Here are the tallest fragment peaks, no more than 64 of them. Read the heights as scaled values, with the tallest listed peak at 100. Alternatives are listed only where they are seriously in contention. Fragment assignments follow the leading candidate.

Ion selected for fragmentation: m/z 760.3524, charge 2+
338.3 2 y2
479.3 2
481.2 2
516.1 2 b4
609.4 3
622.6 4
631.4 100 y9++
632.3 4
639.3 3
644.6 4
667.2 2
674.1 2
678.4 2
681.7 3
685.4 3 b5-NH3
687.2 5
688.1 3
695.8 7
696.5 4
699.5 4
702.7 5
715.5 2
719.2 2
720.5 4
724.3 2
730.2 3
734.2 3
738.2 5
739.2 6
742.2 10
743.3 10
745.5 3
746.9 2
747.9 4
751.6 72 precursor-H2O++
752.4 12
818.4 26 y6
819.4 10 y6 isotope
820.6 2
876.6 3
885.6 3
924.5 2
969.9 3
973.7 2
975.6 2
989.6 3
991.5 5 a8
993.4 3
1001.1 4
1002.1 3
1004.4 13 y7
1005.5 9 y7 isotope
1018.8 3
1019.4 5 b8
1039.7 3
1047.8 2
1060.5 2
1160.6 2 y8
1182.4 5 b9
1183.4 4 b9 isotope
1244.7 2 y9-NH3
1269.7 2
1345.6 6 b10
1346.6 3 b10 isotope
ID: EETRWPGYYYR
Conf.: 99%
PTMs: none | Elemental formula: C71H94N18O20 | Theoretical neutral mass: 1518.6892 Da | Mass error: +0.7 ppm | Intensity explained: 61% | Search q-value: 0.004 | Observed mass: 1518.690 Da | Stretches of unproven order: P6-Y8

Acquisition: Organisms in this study: Bathymodiolus thermophilus and Bathymodiolus azoricus. Digestion protease: trypsin. Fragment m/z values are accurate only to about 0.5.